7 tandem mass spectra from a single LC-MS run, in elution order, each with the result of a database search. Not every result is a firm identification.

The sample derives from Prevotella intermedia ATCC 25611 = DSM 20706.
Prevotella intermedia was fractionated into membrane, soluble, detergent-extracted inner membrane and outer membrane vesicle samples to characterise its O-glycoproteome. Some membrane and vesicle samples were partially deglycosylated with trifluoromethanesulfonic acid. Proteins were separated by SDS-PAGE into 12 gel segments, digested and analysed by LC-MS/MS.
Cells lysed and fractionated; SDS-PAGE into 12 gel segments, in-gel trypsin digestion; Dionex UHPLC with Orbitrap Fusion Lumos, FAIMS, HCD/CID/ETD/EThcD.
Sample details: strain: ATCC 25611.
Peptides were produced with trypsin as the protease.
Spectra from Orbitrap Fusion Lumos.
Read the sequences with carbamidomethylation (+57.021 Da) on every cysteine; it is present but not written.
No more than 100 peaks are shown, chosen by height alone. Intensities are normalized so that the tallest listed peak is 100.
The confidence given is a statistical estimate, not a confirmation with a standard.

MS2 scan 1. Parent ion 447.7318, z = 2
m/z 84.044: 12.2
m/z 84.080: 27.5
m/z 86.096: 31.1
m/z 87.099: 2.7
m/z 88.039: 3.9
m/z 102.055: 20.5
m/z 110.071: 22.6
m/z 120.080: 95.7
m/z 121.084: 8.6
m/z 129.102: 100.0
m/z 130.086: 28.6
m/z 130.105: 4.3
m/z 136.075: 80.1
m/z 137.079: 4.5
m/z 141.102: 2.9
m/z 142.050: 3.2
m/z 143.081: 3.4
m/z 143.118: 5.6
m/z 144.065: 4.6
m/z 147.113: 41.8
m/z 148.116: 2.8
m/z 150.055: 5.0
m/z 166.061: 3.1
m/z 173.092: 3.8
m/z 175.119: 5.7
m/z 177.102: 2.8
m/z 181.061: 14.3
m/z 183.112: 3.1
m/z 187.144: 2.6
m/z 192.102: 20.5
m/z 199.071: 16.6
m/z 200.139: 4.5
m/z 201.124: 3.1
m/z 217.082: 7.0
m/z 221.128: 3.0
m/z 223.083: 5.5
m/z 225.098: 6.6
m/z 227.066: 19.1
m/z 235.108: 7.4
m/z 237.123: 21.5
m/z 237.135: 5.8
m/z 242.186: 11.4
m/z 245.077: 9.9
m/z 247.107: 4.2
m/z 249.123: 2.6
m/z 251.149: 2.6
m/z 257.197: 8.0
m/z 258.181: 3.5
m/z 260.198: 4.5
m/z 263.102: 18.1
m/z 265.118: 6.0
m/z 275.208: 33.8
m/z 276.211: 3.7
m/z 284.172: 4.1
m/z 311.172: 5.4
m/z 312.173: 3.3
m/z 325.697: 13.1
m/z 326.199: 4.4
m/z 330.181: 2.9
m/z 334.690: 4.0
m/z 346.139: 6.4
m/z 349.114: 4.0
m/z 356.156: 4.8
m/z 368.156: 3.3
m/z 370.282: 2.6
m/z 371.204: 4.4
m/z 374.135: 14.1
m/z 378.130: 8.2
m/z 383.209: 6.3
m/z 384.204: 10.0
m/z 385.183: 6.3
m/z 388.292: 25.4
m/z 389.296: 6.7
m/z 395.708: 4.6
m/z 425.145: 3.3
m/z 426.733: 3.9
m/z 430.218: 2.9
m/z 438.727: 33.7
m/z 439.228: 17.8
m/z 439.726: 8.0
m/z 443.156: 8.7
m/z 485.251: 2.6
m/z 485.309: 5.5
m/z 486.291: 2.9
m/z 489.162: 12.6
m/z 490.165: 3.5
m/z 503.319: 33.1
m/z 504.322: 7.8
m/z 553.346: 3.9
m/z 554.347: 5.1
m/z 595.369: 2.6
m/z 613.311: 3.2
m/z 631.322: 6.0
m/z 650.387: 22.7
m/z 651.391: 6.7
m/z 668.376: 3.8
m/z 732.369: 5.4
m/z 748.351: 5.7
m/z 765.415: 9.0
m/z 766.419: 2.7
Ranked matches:
- EDFDIKK (very high)
Molecular formula: C40H63N9O14 | Precursor mass error: -0.4 ppm | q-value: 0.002
Assignments: imm. E-H2O 84.04 | imm. K-NH3 84.08 | imm. L/I 86.10 | imm. L/I isotope 87.10 | imm. D 88.04 | a1 102.06 | imm. F 120.08 | imm. F isotope 121.08 | y1-H2O 129.10 | y1-NH3 130.09 | y1-H2O isotope 130.11 | y1 147.11 | y1 isotope 148.12 | a2 217.08 | b2-H2O 227.07 | internal DF-CO 235.11 | internal IK 242.19 | b2 245.08 | y2-H2O 257.20 | y2-NH3 258.18 | internal DF 263.10 | y2 275.21 | y2 isotope 276.21 | y5++ 325.70 | y5++ isotope 326.20 | y3-H2O 370.28 | b3-H2O 374.14 | internal DFD 378.13 | y6++ 383.21 | y3 388.29 | y3 isotope 389.30 | p-H2O++ 438.73 | p-H2O++ isotope 439.23 | p-H2O++ 2nd isotope 439.73 | y4-H2O 485.31 | y4-NH3 486.29 | b4-H2O 489.16 | b4-H2O isotope 490.17 | y4 503.32 | y4 isotope 504.32 | y5 650.39 | y5 isotope 651.39 | b6 748.35 | y6 765.42 | y6 isotope 766.42

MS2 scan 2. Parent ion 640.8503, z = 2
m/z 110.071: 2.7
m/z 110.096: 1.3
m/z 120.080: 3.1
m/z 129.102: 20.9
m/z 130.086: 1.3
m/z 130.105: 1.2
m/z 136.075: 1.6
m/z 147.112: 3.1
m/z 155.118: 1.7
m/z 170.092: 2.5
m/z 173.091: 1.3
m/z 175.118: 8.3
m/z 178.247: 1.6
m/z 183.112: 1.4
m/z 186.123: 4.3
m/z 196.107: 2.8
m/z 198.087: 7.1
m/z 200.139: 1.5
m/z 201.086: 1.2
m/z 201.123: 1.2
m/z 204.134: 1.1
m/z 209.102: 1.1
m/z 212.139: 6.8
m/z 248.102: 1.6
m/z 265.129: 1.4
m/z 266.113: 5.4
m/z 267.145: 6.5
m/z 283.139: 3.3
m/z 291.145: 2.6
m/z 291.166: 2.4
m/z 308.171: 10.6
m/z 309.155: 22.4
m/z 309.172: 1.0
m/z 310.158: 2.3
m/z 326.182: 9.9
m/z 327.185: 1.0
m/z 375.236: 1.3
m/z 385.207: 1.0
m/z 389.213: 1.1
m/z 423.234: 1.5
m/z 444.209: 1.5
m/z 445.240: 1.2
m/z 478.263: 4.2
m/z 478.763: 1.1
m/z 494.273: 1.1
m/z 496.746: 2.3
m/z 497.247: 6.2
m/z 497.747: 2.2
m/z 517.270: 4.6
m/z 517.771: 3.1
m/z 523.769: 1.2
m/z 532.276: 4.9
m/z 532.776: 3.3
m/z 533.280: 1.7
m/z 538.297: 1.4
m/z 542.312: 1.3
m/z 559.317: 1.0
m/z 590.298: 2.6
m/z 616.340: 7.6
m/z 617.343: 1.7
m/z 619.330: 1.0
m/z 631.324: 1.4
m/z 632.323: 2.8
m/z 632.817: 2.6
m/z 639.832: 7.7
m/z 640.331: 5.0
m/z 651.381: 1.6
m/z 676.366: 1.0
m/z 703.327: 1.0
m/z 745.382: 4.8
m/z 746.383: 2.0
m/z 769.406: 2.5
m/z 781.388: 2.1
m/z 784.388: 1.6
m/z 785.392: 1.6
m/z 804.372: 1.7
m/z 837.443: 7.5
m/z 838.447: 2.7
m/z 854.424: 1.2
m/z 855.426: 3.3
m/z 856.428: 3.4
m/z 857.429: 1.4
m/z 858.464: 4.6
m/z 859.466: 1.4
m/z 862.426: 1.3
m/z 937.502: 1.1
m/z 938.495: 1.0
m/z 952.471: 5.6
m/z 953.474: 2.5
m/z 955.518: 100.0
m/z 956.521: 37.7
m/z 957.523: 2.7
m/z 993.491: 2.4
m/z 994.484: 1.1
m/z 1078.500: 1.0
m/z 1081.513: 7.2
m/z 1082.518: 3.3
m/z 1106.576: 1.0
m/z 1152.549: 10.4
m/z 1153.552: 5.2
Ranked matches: none found
Part of the spectrum fits: KAEDGELYISR [z=2] - y1 175.12 | b2 200.14 | y3 375.24 | b4 444.21 | y4 538.30 | y5 651.38 | y7 837.44 | y8 952.47 | y9 1081.51 | y10 1152.55

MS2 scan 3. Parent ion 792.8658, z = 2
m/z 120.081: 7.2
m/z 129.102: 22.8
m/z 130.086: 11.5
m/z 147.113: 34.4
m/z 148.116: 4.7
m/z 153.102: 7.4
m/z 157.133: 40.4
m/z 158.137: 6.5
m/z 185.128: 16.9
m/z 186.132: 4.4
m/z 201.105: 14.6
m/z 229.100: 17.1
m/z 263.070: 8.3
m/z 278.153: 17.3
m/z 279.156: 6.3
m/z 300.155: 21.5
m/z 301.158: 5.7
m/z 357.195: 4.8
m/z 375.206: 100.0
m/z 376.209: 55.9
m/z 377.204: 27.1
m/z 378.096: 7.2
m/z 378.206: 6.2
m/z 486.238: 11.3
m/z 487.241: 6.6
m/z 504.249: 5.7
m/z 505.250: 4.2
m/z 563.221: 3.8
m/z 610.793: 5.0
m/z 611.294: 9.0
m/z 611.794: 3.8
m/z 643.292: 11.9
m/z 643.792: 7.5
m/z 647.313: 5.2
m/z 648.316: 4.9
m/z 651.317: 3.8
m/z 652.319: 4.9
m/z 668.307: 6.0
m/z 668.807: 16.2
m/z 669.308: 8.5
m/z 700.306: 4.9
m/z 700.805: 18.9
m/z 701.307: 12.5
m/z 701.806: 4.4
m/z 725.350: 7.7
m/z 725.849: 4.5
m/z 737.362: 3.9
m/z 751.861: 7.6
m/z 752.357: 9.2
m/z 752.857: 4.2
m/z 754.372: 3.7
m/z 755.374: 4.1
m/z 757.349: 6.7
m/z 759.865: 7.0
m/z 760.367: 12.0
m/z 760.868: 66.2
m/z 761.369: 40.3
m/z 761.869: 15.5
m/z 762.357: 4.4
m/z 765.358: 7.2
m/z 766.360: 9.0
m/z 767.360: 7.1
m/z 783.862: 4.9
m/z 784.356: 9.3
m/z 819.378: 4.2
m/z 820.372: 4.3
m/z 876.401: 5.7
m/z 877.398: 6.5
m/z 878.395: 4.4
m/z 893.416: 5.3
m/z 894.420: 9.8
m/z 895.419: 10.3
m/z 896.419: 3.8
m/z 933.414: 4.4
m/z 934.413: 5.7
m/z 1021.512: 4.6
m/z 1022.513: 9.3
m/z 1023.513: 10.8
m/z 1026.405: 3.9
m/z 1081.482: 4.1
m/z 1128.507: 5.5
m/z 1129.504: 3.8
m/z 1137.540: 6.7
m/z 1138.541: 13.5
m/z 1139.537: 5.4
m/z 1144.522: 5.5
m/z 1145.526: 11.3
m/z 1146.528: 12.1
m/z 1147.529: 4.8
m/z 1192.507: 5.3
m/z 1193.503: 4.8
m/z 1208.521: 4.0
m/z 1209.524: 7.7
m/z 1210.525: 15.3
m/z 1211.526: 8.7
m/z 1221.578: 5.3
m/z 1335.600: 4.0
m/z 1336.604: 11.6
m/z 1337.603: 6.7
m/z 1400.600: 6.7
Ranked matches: unassigned
Part of the spectrum fits: ALDM(ox)DKQNFEPMK [z=2] - y1 147.11 | b2 185.13 | y2 278.15 | b3 300.16 | y3 375.21 | y4 504.25 | y5 651.32 | y6 765.36 | y7 893.42 | y8 1021.51 | b10 1208.52

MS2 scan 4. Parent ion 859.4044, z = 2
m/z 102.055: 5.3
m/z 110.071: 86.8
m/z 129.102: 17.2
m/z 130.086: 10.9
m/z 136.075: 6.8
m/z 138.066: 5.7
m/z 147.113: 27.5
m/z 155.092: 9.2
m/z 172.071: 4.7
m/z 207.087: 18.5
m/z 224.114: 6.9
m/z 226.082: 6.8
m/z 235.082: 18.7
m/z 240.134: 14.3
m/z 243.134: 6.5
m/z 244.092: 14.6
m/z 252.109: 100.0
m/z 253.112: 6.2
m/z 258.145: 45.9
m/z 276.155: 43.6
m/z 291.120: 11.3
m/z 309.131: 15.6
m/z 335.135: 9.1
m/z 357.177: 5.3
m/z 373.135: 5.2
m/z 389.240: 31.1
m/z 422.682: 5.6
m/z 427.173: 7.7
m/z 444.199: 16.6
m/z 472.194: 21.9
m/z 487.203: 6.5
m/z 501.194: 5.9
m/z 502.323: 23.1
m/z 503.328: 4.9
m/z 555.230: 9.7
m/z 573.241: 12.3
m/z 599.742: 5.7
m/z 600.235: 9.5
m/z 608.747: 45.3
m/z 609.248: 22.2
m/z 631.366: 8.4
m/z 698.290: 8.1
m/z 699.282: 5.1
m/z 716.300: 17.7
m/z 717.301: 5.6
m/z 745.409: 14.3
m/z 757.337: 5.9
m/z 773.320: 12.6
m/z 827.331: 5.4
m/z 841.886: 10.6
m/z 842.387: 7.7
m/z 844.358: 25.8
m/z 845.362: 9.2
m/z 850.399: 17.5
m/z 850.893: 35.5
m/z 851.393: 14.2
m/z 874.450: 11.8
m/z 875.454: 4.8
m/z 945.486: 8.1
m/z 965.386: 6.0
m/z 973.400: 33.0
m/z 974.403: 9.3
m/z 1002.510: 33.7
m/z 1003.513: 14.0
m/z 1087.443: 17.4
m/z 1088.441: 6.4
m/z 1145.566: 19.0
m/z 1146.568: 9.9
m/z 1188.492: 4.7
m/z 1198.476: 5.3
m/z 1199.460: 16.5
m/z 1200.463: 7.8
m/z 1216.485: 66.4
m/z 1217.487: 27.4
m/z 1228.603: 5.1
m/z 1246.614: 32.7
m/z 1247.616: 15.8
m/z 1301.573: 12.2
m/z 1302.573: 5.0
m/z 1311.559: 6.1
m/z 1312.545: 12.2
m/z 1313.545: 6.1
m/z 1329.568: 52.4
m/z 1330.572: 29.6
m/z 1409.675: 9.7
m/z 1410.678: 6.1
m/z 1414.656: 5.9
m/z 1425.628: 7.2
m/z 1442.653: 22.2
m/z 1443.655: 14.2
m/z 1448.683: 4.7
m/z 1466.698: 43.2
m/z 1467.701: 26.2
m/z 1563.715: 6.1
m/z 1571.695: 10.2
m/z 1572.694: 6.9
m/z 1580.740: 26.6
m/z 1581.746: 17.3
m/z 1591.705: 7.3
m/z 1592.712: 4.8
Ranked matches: no confident match

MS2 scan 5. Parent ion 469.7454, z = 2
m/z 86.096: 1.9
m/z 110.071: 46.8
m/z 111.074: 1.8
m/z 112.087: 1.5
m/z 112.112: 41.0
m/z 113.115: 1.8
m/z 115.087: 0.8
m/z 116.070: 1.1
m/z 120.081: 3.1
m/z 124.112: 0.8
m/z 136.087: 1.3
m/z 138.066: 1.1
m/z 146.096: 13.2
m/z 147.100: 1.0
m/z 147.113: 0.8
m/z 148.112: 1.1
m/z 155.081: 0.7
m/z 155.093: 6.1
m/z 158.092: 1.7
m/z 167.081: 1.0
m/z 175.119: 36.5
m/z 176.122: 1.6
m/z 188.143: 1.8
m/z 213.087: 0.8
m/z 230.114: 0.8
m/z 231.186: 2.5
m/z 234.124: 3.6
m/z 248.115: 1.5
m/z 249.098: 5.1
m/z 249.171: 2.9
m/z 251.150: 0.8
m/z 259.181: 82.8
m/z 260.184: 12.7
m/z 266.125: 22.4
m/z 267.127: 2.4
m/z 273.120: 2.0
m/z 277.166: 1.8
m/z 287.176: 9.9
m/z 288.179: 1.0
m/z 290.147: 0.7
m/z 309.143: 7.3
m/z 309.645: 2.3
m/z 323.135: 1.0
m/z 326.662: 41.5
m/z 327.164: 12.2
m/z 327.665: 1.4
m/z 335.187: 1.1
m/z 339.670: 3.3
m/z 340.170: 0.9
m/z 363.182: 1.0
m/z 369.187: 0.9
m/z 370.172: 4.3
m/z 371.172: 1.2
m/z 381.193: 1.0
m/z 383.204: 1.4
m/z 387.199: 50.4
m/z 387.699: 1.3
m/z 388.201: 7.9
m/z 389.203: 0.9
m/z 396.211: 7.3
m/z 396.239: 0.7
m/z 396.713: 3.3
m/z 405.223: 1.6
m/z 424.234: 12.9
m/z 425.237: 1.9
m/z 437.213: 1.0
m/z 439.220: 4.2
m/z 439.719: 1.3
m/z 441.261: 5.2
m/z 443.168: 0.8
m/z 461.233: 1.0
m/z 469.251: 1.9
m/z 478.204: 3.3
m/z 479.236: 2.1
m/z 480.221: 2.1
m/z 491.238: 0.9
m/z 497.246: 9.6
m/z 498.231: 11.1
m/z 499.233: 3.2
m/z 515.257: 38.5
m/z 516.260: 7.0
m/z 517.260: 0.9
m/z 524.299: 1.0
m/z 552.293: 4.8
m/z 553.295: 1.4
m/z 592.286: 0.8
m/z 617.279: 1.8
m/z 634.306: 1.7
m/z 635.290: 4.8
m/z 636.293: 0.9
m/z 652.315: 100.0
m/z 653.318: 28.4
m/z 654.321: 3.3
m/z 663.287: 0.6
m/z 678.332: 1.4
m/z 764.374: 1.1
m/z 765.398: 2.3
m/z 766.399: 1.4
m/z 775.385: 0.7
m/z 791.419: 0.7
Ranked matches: none found

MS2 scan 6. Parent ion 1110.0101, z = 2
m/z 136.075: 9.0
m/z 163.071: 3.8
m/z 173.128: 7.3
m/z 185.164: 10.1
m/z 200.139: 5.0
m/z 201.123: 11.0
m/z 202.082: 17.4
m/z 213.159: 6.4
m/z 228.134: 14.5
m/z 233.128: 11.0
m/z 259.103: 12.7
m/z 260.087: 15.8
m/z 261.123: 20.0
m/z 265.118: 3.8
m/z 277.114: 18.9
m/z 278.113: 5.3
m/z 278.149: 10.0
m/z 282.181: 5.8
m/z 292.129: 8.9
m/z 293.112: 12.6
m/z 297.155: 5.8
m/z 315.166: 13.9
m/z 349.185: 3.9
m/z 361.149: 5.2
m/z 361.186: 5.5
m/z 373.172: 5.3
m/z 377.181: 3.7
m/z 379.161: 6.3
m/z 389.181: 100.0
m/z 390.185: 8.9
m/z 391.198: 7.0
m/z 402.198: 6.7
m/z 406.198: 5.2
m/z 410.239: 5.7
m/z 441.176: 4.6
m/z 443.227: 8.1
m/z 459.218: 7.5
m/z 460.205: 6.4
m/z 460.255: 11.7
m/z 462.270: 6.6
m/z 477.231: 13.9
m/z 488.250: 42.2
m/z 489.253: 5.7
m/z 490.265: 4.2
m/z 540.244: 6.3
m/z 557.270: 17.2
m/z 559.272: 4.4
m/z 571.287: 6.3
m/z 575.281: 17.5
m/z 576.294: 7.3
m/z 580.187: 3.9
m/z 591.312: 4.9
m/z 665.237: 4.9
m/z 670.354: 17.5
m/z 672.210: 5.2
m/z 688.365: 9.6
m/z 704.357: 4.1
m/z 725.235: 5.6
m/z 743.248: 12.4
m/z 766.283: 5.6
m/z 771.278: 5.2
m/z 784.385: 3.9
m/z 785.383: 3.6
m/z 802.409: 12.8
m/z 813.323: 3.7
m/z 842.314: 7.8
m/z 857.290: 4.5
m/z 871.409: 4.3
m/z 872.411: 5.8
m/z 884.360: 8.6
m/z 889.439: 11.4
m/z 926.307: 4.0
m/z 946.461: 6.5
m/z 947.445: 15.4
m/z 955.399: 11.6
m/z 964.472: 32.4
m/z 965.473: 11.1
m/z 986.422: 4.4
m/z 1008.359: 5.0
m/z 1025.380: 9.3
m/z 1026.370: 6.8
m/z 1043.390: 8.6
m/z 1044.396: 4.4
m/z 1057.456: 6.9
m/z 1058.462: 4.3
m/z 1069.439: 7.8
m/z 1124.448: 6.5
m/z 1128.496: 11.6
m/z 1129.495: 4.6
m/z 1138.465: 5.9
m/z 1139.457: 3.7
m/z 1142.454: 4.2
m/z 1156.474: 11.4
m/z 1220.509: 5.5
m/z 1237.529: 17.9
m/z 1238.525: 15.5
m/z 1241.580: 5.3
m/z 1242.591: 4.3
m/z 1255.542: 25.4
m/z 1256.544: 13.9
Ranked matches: no confident match

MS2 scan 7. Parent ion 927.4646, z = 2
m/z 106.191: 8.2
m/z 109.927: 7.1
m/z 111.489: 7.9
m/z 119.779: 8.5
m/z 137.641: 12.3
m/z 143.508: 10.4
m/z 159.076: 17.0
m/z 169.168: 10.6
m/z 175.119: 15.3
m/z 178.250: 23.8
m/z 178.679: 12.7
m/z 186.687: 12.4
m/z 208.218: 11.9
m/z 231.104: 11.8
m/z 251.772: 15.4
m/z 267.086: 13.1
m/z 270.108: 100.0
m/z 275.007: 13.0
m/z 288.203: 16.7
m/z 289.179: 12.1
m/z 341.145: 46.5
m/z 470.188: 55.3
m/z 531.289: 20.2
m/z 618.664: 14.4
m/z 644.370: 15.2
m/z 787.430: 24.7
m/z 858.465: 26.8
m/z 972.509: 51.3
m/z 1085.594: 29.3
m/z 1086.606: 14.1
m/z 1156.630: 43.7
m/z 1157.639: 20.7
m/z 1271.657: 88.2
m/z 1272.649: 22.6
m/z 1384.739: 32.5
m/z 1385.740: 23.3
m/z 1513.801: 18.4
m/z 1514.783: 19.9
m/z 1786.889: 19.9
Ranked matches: no confident match